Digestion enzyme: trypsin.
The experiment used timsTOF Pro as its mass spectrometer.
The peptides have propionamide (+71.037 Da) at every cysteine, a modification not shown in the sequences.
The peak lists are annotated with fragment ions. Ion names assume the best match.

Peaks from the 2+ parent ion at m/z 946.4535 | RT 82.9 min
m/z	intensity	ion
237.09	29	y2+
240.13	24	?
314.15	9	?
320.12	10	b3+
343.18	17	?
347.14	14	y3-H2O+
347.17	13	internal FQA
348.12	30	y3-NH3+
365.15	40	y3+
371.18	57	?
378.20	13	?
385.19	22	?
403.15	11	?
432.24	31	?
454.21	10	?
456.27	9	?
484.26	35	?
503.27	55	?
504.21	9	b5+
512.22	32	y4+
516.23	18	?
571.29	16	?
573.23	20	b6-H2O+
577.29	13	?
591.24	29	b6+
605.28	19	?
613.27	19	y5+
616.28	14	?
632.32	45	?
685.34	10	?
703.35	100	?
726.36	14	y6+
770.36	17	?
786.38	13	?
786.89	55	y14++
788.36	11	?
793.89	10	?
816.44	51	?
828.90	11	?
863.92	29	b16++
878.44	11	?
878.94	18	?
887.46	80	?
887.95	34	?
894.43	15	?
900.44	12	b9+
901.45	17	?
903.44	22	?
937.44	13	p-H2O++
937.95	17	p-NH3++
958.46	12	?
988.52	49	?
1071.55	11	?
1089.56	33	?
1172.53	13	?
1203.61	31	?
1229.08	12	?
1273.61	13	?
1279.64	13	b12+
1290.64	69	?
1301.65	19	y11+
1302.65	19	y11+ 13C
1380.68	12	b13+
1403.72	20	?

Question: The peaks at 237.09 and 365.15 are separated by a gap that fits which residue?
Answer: The residue mass of glutamine (Q) is 128.06, which matches the gap of 128.06.

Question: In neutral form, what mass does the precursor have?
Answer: 1890.892 Da; that is (m/z − 1.00728) times 2.

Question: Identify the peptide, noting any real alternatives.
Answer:
1) GFDPSSPVLHELTFQAM[Oxidation]: 99%

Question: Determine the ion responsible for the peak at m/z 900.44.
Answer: m/z 900.44: b9+, the first 9 residues (GFDPSSPVL), charge 1+.

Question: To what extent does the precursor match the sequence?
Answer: m/z calculated: 946.4484. Resulting error: +5.4 ppm.

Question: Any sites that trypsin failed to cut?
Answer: Zero.